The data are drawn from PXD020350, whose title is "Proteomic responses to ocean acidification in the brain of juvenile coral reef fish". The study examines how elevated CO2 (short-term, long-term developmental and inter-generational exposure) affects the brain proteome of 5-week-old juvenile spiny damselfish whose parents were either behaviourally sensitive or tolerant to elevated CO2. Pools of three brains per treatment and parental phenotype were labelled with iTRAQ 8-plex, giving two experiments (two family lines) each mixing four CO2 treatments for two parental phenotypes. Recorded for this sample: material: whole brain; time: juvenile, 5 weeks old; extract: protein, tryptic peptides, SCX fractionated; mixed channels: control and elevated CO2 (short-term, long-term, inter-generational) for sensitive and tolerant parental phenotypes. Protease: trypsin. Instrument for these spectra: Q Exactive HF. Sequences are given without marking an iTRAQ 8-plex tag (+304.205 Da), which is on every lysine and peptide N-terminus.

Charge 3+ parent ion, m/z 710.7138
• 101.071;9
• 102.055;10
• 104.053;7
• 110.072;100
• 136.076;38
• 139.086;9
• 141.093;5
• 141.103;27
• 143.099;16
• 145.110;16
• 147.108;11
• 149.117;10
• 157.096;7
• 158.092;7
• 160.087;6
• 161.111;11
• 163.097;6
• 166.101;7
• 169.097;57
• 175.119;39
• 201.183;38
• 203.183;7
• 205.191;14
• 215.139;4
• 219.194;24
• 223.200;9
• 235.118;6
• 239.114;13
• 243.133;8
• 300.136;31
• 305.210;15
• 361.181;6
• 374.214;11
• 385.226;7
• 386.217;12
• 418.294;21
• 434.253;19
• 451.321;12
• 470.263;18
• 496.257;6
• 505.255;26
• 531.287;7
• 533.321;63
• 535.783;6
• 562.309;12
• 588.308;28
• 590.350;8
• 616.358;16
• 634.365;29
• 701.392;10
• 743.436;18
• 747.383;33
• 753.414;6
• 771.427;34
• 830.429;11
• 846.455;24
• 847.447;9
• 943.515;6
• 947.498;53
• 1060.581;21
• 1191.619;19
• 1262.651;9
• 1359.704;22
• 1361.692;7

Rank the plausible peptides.
LDTHPAMITVLEMGAAR
Estimated probability: 99%

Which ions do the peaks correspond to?
102.055 imm. E | 104.053 imm. M | 110.072 imm. H | 141.103 PA-CO internal | 158.092 y1-NH3 | 169.097 PA internal | 175.119 y1 | 215.139 IT internal | 235.118 HP internal | 239.114 TH internal | 243.133 LE internal | 300.136 PAM internal | 305.210 cleaved tag | 374.214 y4 | 386.217 b4 2+ | 418.294 b1 | 470.263 b6 2+ | 505.255 y5 | 533.321 b2 | 535.783 b7 2+ | 616.358 b3-H2O | 634.365 b3 | 743.436 a4 | 747.383 y7 | 753.414 b4-H2O | 771.427 b4 | 846.455 y8 | 947.498 y9 | 1060.581 y10 | 1191.619 y11 | 1262.651 y12 | 1359.704 y13

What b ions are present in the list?
b1, b2, b3, b4, b6 and b7.

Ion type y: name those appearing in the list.
y1, y4, y5, y7, y8, y9, y10, y11, y12 and y13.

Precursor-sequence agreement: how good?
Compared with the calculated m/z (710.7166), the error amounts to -3.9 ppm.

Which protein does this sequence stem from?
Heat shock protein 75 kDa, mitochondrial (A0A3Q1FBY8), residues 619 to 635.